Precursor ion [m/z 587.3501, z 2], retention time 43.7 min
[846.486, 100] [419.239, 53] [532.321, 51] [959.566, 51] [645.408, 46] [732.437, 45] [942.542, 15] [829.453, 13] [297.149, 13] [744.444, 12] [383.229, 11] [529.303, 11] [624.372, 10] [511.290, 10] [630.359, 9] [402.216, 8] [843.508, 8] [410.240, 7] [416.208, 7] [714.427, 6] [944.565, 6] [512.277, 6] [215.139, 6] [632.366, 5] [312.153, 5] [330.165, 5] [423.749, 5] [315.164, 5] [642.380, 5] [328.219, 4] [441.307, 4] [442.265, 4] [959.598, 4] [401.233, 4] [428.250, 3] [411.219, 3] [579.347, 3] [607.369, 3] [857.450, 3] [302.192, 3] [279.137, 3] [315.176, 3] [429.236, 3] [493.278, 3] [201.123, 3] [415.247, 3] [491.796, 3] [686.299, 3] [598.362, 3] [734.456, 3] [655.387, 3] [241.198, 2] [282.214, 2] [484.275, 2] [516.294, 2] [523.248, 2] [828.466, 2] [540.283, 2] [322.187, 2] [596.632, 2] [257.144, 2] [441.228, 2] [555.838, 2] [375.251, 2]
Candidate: TLINSIIPFR (confidence 99%)
Formula: C55H92N14O14; Bond coverage: 7 of 9; Protein: Uncharacterized protein (CCNA_03889, A0A0H3ICS0); Taxon: Caulobacter vibrioides
Fragment ions:
y7	846.49
y3	419.24
y4	532.32
y8	959.57
y5	645.41
y6	732.44
y8-NH3	942.54
y7-NH3	829.45
b5	529.30
b6-H2O	624.37
b5-H2O	511.29
y3-NH3	402.22
y6-H2O	714.43
b5-NH3	512.28
b2	215.14
y7++	423.75
INS internal	315.16
b6	642.38
b3	328.22
b4	442.27
LINS internal	428.25
SI internal	201.12
y7-H2O	828.47
y2	322.19

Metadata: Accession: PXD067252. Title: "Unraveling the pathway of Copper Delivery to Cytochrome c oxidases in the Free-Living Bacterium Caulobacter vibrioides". Sampled organism(s): Caulobacter vibrioides NA1000. Sample conditions: strain: NA1000; material: whole cells. Protein cleavage by trypsin. The spectra were recorded on timsTOF Pro.